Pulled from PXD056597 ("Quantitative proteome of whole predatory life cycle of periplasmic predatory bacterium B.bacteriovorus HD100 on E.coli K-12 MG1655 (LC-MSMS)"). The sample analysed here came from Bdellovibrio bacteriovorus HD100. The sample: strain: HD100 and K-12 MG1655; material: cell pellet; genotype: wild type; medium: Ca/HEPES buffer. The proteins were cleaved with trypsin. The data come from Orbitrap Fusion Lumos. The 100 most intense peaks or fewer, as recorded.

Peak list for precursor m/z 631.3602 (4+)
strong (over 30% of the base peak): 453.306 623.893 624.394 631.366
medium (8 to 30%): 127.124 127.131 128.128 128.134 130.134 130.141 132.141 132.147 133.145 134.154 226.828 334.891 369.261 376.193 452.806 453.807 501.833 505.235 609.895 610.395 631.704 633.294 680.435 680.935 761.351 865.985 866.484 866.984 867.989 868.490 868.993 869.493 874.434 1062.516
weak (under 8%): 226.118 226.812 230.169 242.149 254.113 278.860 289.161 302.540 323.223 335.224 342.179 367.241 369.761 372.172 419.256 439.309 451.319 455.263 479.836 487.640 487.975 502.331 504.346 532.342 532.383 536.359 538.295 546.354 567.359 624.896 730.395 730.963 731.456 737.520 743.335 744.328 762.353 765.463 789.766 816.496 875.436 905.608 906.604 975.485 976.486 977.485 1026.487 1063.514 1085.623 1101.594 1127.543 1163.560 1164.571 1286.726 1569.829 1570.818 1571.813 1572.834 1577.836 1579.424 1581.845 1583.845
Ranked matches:
  [+304.2071]-K[+304.2071]PAPPFITSTLQQESNR, probability 99%
PTMs: a TMTpro tag on the N-terminus and a TMTpro tag on K1
Elemental formula: C100[13C]14H186N26[15N]4O33
Calculated mass: 2521.4150 Da
Mass error: -1.3 ppm
Explained intensity: 65%
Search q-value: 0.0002
Observed mass: 2521.412 Da
Assigned peaks:
- y2, 289.161
- y3, 376.193
- y4, 505.235
- y5, 633.294
- y6, 761.351
- y7, 874.434
- y8, 975.485
- y9, 1062.516
- y10, 1163.560
- b1, 737.520
- b1²⁺, 369.261
- b3, 905.608
- b3²⁺, 453.306
- b4²⁺, 501.833
- b6²⁺, 623.893
- b7²⁺, 680.435
- b8²⁺, 730.963
- y6-H2O, 743.335
- y6-NH3, 744.328
- y6-H2O²⁺, 372.172
- b9-H2O²⁺, 765.463
- int(LQ), 242.149
- int(PPF), 342.179
- int(PPFI), 455.263
- reporter ion, 127.124
- reporter ion, 127.131
- reporter ion, 128.128
- reporter ion, 128.134
- reporter ion, 130.134
- reporter ion, 130.141
- reporter ion, 132.141
- reporter ion, 132.147
- reporter ion, 133.145
- reporter ion, 134.154
- b1²⁺ 13C, 369.761
- b3²⁺ 13C, 453.807
- b4²⁺ 13C, 502.331
- b6²⁺ 13C, 624.394
- b6²⁺ 13C2, 624.896
- b7²⁺ 13C, 680.935
- y6 13C, 762.353
- y7 13C, 875.436
- b3 13C, 906.604
- y8 13C, 976.486
- y8 13C2, 977.485
- y9 13C, 1063.514
- y10 13C, 1164.571